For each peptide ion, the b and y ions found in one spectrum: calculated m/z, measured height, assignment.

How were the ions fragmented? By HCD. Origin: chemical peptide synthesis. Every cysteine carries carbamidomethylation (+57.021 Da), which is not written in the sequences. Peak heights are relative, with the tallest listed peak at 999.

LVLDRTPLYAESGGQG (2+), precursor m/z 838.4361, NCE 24
204.098 = 420 <y2>
213.160 = 320 <b2>
261.119 = 230 <y3>
318.141 = 270 <y4>
326.244 = 60 <b3>
405.173 = 679 <y5>
441.271 = 40 <b4>
534.215 = 360 <y6>
536.313 = 90 <b9^2>
571.832 = 160 <b10^2>
597.372 = 180 <b5>
605.253 = 500 <y7>
636.353 = 270 <b11^2>
679.869 = 140 <b12^2>
698.420 = 609 <b6>
708.380 = 90 <b13^2>
732.360 = 140 <y14^2>
736.891 = 210 <b14^2>
768.316 = 340 <y8>
795.472 = 30 <b7>
800.920 = 350 <b15^2>
881.400 = 20 <y9>
908.556 = 789 <b8>
978.453 = 300 <y10>
1071.620 = 999 <b9>
1079.500 = 50 <y11>
1142.657 = 629 <b10>
1235.601 = 50 <y12>
1271.699 = 919 <b11>
1350.628 = 100 <y13>
1358.731 = 380 <b12>
1415.753 = 260 <b13>
1463.713 = 120 <y14>
1472.774 = 330 <b14>

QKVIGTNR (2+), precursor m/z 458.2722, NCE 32
175.119 = 120 <y1>
257.161 = 40 <b2>
289.162 = 30 <y2>
356.229 = 100 <b3>
390.210 = 60 <y3>
394.243 = 40 <y7^2>
447.231 = 789 <y4>
560.315 = 959 <y5>
659.383 = 999 <y6>
787.478 = 40 <y7>

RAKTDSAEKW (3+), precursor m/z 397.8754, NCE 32
205.097 = 789 <y1>
228.146 = 529 <b2>
229.148 = 390 <b4^2>
286.661 = 539 <b5^2>
330.177 = 100 <b6^2>
333.192 = 709 <y2>
356.240 = 999 <b3>
365.696 = 110 <b7^2>
430.217 = 150 <b8^2>
457.288 = 310 <b4>
462.235 = 220 <y3>
494.265 = 260 <b9^2>
533.272 = 160 <y4>
572.315 = 849 <b5>
620.304 = 200 <y5>
659.347 = 240 <b6>
730.384 = 450 <b7>
735.331 = 90 <y6>
859.427 = 779 <b8>